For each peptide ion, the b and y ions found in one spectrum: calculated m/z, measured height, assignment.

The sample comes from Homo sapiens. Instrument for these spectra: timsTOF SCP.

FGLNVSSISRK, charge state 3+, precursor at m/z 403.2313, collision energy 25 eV
303.214 69 y2
339.201 52 y6²⁺
390.246 69 y3
432.224 10 b4
502.298 84 y9²⁺
503.330 66 y4
530.809 100 y10²⁺
531.291 43 b10²⁺
531.293 43 b5
590.362 31 y5
677.394 55 y6
776.462 27 y7
890.505 35 y8

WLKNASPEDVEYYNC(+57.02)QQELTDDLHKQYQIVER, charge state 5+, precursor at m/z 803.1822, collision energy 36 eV
300.171 28 b2
350.692 100 b6²⁺
403.230 57 y3
428.266 27 b3
463.740 48 b8²⁺
516.314 35 y4
521.254 46 b9²⁺
532.298 48 y8²⁺
542.309 29 b4
570.788 61 b10²⁺
600.828 51 y9²⁺
613.346 56 b5
635.309 64 b11²⁺
644.373 53 y5
657.370 63 y10²⁺
700.378 79 b6
714.883 81 y11²⁺
772.397 53 y12²⁺
807.436 52 y6
822.921 46 y13²⁺
879.463 32 y14²⁺
926.473 53 b8
935.495 17 y7
943.984 45 y15²⁺
1008.013 40 y16²⁺
1041.500 52 b9
1063.468 49 b17²⁺
1063.589 24 y8
1072.043 33 y17²⁺
1140.568 29 b10
1152.058 64 y18²⁺
1269.611 8 b11
1290.611 32 y20²⁺
1432.674 30 b12

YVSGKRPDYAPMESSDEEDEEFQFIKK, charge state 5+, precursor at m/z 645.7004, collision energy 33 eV
263.139 39 b2
275.208 35 y2
350.171 26 b3
388.292 51 y3
470.269 40 y7²⁺
533.769 42 b9²⁺
534.790 21 y8²⁺
535.360 39 y4
569.288 100 b10²⁺
592.303 38 y9²⁺
617.814 86 b11²⁺
656.825 21 y10²⁺
663.419 31 y5
683.335 48 b12²⁺
691.389 13 b6
721.346 25 y11²⁺
747.856 30 b13²⁺
778.859 28 y12²⁺
788.441 19 b7
810.487 37 y6
822.375 49 y13²⁺
865.891 31 y14²⁺
903.468 7 b8
930.413 22 y15²⁺
1068.572 11 y8
1137.569 31 b10
1183.599 11 y9

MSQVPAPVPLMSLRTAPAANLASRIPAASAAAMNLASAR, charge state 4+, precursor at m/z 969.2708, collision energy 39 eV
347.138 81 b3
446.207 100 b4
517.309 44 y5
567.290 97 y12²⁺
602.809 62 y13²⁺
614.297 98 b6
711.349 82 b7
833.430 51 y8
1133.608 99 y24²⁺

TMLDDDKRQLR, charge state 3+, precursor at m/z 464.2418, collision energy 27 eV
233.095 18 b2
288.203 8 y2
350.732 53 y5²⁺
408.246 15 y6²⁺
416.262 22 y3
461.206 8 b4
465.759 35 y7²⁺
523.273 26 y8²⁺
579.815 100 y9²⁺
645.335 30 y10²⁺
691.260 12 b6
700.458 10 y5

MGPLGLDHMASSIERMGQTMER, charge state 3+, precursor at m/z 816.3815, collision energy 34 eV
286.122 19 b3
399.206 48 b4
435.202 49 y3
456.228 57 b5
504.739 100 y8²⁺
569.312 29 b6
684.339 75 b7
721.330 60 y6
748.353 30 y13²⁺
813.873 71 y14²⁺
821.397 52 b8
852.370 72 y7
882.403 32 y15²⁺
939.916 65 y16²⁺
952.438 38 b9
1008.471 28 y8
1023.475 83 b10
1024.969 70 y18²⁺

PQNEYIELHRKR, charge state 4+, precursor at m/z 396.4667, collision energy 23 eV
303.214 55 y2
340.162 48 b3
355.233 48 y5²⁺
419.754 48 y6²⁺
469.204 28 b4
476.296 100 y7²⁺
557.828 45 y8²⁺
596.374 8 y4
632.267 30 b5
838.501 12 y6

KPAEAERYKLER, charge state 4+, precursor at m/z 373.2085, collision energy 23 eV
417.246 51 y3
497.277 22 y7²⁺
532.796 60 y8²⁺
545.341 11 y4
597.317 72 y9²⁺
632.836 100 y10²⁺
708.404 8 y5

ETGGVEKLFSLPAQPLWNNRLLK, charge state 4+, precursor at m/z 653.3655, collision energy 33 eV
260.197 80 y2
373.281 47 y3
444.209 87 b5
528.819 38 y8²⁺
529.382 56 y4
573.251 11 b6
577.346 78 y9²⁺
629.838 71 b12²⁺
641.375 82 y10²⁺
643.425 44 y5
676.893 71 y11²⁺
701.346 100 b7
725.420 78 y12²⁺
729.385 52 b14²⁺
757.468 62 y6
781.962 51 y13²⁺
814.430 71 b8
834.454 10 b16²⁺
943.547 67 y7
961.499 44 b9
1056.631 47 y8
1153.684 78 y9

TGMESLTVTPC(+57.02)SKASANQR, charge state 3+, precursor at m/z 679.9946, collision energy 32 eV
290.117 42 b3
303.178 27 y2
387.714 7 y7²⁺
419.159 67 b4
431.230 87 y8²⁺
488.258 51 y4
506.192 32 b5
511.246 39 y9²⁺
559.772 80 y10²⁺
575.290 23 y5
610.296 72 y11²⁺
619.276 58 b6
646.327 100 y6
659.830 37 y12²⁺
710.354 80 y13²⁺
720.323 15 b7
766.896 65 y14²⁺
774.422 32 y7
810.412 73 y15²⁺
861.454 18 y8
874.933 44 y16²⁺
920.439 50 b9
940.454 32 y17²⁺
1118.537 38 y10
1219.585 40 y11
1318.653 22 y12